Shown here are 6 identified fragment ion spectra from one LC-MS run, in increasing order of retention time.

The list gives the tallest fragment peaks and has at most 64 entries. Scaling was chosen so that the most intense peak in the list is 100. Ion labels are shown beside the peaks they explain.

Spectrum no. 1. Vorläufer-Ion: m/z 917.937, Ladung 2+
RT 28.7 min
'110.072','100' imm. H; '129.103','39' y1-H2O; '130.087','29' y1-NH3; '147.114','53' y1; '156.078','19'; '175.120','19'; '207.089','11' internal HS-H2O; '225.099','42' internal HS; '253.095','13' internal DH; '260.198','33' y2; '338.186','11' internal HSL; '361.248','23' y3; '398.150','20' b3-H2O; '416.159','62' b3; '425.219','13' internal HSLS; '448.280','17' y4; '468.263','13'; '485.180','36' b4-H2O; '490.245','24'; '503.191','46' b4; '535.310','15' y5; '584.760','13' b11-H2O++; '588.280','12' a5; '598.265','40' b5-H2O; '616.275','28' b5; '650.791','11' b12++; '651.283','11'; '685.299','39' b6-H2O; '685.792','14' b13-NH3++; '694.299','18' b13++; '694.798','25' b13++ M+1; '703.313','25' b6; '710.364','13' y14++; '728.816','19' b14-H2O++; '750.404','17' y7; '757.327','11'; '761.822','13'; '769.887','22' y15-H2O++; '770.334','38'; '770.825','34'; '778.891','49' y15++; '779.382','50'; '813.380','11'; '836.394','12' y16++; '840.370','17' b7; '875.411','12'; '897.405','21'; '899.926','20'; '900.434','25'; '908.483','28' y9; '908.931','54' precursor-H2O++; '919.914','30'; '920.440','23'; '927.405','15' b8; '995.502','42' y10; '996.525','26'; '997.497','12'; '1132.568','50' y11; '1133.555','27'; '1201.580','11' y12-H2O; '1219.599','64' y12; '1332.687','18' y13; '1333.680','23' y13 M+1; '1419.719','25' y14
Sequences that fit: {"YDHSLSHSSATNSSTIK": 0.99}
Mods: none
Share of listed intensity explained: 74%
Residues the ladder does not order: S9-A10, T11-N12

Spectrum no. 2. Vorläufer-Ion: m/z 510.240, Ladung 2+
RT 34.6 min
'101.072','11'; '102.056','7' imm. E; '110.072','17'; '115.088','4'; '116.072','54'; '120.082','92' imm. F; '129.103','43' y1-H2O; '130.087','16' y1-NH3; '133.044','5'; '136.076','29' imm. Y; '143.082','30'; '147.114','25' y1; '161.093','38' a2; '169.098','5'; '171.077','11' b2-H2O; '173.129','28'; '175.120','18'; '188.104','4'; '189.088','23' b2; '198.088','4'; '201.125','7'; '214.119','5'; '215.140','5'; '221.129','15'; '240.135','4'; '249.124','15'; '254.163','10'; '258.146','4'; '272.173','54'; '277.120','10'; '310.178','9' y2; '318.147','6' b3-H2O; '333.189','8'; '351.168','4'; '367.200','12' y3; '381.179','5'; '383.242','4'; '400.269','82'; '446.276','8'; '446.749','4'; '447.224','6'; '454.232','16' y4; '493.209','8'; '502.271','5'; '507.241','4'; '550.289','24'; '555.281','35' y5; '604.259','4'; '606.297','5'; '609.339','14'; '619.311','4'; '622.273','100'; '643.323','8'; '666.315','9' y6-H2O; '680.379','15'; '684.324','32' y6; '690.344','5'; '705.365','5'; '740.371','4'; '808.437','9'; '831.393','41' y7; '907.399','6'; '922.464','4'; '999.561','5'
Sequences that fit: {"STFETSGYK": 0.99}
Mods: none
Share of listed intensity explained: 40%
Residues the ladder does not order: S1-T2

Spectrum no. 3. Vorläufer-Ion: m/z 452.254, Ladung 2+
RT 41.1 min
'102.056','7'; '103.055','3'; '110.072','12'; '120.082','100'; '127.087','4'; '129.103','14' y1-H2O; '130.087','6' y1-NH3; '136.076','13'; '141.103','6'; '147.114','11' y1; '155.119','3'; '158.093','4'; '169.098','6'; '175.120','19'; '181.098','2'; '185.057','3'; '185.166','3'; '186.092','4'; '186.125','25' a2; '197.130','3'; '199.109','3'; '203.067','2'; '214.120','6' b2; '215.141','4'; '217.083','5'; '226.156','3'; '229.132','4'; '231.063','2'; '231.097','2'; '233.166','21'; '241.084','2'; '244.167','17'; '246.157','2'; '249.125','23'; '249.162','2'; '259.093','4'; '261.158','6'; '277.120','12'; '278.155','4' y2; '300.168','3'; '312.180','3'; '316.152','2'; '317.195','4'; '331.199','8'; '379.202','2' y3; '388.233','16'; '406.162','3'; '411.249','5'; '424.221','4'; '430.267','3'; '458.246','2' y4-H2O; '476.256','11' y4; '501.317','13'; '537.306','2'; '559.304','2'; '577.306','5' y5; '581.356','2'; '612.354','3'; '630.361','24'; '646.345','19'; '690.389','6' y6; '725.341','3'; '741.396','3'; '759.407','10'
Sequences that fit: {"NVITPTMK": 0.90}
Mods: none
Share of listed intensity explained: 18%
Residues the ladder does not order: N1-V2

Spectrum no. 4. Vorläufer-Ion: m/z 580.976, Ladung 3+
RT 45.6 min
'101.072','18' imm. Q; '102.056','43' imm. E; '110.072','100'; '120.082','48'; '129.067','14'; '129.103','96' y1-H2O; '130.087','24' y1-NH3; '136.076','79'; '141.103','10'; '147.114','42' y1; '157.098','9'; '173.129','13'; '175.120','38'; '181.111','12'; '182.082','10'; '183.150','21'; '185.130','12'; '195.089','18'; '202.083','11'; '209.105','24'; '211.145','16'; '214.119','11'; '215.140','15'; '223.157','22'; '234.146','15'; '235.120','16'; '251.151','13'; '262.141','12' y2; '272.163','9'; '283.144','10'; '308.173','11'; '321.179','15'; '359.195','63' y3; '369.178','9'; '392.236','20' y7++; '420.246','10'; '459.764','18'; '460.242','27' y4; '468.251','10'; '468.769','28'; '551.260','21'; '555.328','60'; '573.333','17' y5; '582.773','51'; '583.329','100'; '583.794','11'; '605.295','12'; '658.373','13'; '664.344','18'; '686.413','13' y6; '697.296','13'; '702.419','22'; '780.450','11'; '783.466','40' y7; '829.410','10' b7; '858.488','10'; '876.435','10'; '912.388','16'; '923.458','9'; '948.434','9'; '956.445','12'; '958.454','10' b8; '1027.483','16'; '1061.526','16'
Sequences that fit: {"LKQEESNEPLLTPDK": 0.99}
Mods: none
Share of listed intensity explained: 29%
Residues the ladder does not order: L1-N7

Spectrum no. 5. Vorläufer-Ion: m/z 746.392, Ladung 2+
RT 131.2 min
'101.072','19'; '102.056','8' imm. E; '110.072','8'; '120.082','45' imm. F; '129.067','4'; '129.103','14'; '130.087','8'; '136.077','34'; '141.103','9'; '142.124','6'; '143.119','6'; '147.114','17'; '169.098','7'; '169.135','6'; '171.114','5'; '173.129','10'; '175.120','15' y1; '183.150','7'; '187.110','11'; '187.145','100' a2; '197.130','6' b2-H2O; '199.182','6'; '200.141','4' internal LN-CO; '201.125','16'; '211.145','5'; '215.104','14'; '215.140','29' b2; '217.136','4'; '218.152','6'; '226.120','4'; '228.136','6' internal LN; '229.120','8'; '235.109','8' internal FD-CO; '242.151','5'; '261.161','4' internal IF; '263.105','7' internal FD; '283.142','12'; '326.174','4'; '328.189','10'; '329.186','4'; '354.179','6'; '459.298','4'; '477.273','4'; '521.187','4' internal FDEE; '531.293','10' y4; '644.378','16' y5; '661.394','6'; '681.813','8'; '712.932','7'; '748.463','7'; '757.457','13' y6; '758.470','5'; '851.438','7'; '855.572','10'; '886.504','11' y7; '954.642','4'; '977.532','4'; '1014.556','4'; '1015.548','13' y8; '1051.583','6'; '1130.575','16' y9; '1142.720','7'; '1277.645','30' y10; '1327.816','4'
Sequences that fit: {"TIFDEEILNLER": 0.99}
Mods: none
Share of listed intensity explained: 49%
Residues the ladder does not order: T1-I2, N9-E11

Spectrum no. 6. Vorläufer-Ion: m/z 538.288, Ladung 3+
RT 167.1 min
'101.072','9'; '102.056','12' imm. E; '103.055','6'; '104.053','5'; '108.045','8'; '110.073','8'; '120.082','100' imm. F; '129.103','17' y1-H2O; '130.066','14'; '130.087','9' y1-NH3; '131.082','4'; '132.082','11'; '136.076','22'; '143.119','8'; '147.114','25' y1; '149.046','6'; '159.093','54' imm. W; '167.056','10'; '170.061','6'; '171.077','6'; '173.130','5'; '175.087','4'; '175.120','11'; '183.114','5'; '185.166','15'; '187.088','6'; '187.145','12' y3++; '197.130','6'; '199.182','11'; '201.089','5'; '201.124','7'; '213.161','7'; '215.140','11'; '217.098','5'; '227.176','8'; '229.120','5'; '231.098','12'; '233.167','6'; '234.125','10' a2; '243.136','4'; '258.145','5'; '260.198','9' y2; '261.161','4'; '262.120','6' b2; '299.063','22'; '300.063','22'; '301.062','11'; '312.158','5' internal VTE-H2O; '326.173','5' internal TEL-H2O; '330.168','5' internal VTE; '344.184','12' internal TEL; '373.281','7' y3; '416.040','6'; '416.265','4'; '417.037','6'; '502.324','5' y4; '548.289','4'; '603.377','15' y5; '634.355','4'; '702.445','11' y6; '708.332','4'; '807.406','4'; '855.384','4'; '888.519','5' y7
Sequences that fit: {"NFTSAGFWVTELLK": 0.99}
Mods: none
Share of listed intensity explained: 47%
Residues the ladder does not order: N1-F2, T3-F7

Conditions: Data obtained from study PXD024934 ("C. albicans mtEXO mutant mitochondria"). Species sampled: Candida albicans. The study examines how loss of the main mitochondrial RNA-degrading complex (mtEXO) changes the mitochondrial proteome of Candida albicans. Proteins from mitochondria isolated from mutant and control strains were compared by LC-MS/MS. Sample conditions: material: isolated mitochondria; extract: FASP trypsin digest. Proteins were subjected to digestion with trypsin. Spectra were acquired by HCD fragmentation; the instrument was LTQ Orbitrap Elite.